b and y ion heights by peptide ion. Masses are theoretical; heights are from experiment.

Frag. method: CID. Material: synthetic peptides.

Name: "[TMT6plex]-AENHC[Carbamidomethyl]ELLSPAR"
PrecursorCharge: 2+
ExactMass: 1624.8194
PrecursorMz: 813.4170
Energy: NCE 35
masses: [1196.58, 430.25, 656.41, 970.42, 1083.51, 542.26, 945.48, 1082.54, 544.29, 681.35, 1451.72, 485.72, 785.45, 1325.63, 1283.63, 543.32, 343.21, 301.21, 642.32, 726.36, 841.38, 598.80, 541.77, 690.84, 473.24, 663.32, 1380.68]
heights: [100, 70, 64, 49, 47, 40, 36, 34, 32, 32, 28, 26, 26, 25, 21, 19, 17, 13, 11, 11, 11, 8, 6, 6, 4, 4, 2]
label: ["y10", "b2", "y6", "b6", "b7", "b7^2", "y8", "y9", "b3", "b4", "b11", "b6^2", "y7", "y11", "b9", "y5", "y3", "b1", "b9^2", "b11^2", "b5", "b8^2", "y9^2", "b10^2", "y8^2", "y11^2", "b10"]

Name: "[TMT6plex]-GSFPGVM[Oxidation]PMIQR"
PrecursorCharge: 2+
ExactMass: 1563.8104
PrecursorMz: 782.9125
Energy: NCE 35
masses: [521.29, 1044.53, 921.47, 644.35, 374.22, 675.37, 618.34, 639.82, 791.39, 1390.71, 287.19, 1191.60, 303.18, 547.30, 1149.56, 1262.65, 416.26, 445.73, 522.77, 890.46, 947.48, 1018.52, 1278.63, 396.20, 596.30]
heights: [100, 62, 45, 36, 28, 15, 13, 13, 11, 11, 9, 9, 6, 6, 6, 6, 4, 4, 4, 4, 4, 4, 4, 2, 2]
label: ["b3", "y9", "b7", "y5", "b2", "b5", "b4", "y11^2", "y6", "b11", "b1", "y10", "y2", "y4", "b9", "b10", "y3", "y7^2", "y9^2", "y7", "y8", "b8", "y11", "y6^2", "y10^2"]

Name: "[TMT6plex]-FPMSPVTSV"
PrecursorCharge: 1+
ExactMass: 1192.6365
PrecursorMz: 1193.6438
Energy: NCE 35
masses: [817.41, 692.36, 888.49, 989.53, 1076.56, 605.33, 377.24, 502.29, 589.32, 474.29, 789.42, 720.36]
heights: [100, 84, 67, 59, 51, 26, 23, 20, 10, 5, 2, 1]
label: ["y8", "b4", "b6", "b7", "b8", "b3", "b1", "y5", "y6", "b2", "b5", "y7"]

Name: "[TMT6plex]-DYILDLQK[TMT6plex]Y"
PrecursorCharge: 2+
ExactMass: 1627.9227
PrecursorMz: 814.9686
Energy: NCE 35
masses: [780.48, 849.46, 621.34, 734.43, 345.20, 508.26, 1008.59, 895.51, 539.34, 667.40, 962.54, 724.43, 1121.68, 1090.60, 1284.74]
heights: [100, 94, 45, 44, 38, 38, 26, 25, 24, 19, 11, 10, 10, 9, 6]
label: ["y4", "b5", "b3", "b4", "b1", "b2", "y6", "y5", "y2", "y3", "b6", "b8^2", "y7", "b7", "y8"]

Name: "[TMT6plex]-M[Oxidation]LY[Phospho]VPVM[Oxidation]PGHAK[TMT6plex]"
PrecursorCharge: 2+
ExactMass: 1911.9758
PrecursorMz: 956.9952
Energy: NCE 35
masses: [738.45, 885.48, 1081.60, 832.39, 1175.54, 1028.51, 376.28, 768.90, 733.32, 1180.67, 447.31, 1537.71, 377.21, 1423.70, 769.36, 1536.78, 641.39, 929.44, 1466.68, 490.29, 584.37, 984.55, 492.78, 590.84, 1329.62, 443.24, 712.35, 1272.60]
heights: [100, 83, 74, 71, 47, 41, 39, 26, 20, 17, 14, 14, 11, 10, 9, 9, 8, 8, 8, 7, 6, 4, 2, 2, 2, 1, 1, 1]
label: ["y5", "y6", "y8", "b4", "b7", "b6", "y1", "y11^2", "b3", "y9", "y2", "b11", "b1", "y10", "b11^2", "y11", "y4", "b5", "b10", "b2", "y3", "y7", "y7^2", "y9^2", "b9", "y6^2", "y10^2", "b8"]

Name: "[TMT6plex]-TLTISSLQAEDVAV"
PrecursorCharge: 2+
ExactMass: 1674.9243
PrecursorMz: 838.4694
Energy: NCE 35
masses: [658.43, 731.36, 945.58, 745.47, 444.30, 1018.51, 1073.64, 1273.72, 1388.75, 545.35, 1144.68, 403.22, 1232.64]
heights: [100, 100, 90, 60, 50, 40, 40, 30, 30, 20, 20, 10, 10]
label: ["b4", "y7", "b7", "b5", "b2", "y10", "b8", "b10", "b11", "b3", "b9", "y4", "y12"]

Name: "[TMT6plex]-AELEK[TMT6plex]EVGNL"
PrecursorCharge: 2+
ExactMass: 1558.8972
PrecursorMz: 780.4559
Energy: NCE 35
masses: [714.91, 579.84, 629.38, 657.89, 888.54, 672.38, 1130.66, 430.25, 515.32, 565.83, 1017.58, 1259.70, 543.33, 301.21, 1158.68, 402.23, 630.36, 1029.63, 1257.75]
heights: [100, 45, 41, 17, 13, 12, 11, 10, 9, 7, 7, 5, 4, 3, 3, 2, 2, 2, 1]
label: ["b9^2", "b6^2", "b7^2", "b8^2", "y6", "b4", "y8", "b2", "b5^2", "y8^2", "y7", "y9", "b3", "b1", "b6", "y4", "y9^2", "b5", "b7"]